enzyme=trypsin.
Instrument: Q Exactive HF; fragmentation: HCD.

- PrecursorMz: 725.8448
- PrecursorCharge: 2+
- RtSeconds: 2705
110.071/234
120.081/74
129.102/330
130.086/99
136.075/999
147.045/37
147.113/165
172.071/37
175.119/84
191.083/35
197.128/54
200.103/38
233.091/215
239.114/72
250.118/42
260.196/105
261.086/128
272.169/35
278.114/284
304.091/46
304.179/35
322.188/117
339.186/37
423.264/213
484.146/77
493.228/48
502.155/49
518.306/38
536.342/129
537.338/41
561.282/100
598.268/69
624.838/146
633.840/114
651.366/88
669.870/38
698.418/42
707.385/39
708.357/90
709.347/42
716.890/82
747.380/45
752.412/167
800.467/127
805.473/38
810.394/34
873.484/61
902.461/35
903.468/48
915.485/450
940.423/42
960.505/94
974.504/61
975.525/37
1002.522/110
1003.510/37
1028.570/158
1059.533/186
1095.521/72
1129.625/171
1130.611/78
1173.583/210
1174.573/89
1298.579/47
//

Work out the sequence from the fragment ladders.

Precursor record: m/z 725.8448 | charge 2+ | neutral mass 1449.675 Da.

y ions, from the C-terminus, starting at water plus a proton (19.018):
y1 147.113: +128.095 = K
y2 260.196: +113.083 = L/I
y3 423.264: +163.068 = Y
y4 536.342: +113.078 = L/I
y5 651.366: +115.024 = D
y6 752.412: +101.046 = T
y7 915.485: +163.073 = Y
y8 1002.522: +87.037 = S
y9 1059.533: +57.011 = G
y10 1173.583: +114.050 = N
Mass difference, last y ion to MH+: 277.10 = tentatively N + Y, order unknown

Result: [277.10 Da]NGSYTDLYLK, incomplete where a mass is shown. Mass does not tell L from I, so L stands for either.

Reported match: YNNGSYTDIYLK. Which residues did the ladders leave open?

YN accounts for the 277.10 gap (calc. 277.106).
The whole peptide comes to 1449.678 Da, against 1449.675 measured.

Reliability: 99%
Peak labels:
imm. Y 136.075
y7 915.485
y1-18 129.102
b2 278.114
y3 423.264
y10 1173.583
y9 1059.533
y6 752.412
y1 147.113
y4 536.342
b2-17 261.086
y8 1002.522
y2 260.196
y1-17 130.086
y5 651.366
internal YTDI 493.228
a2 250.118
internal NG 172.071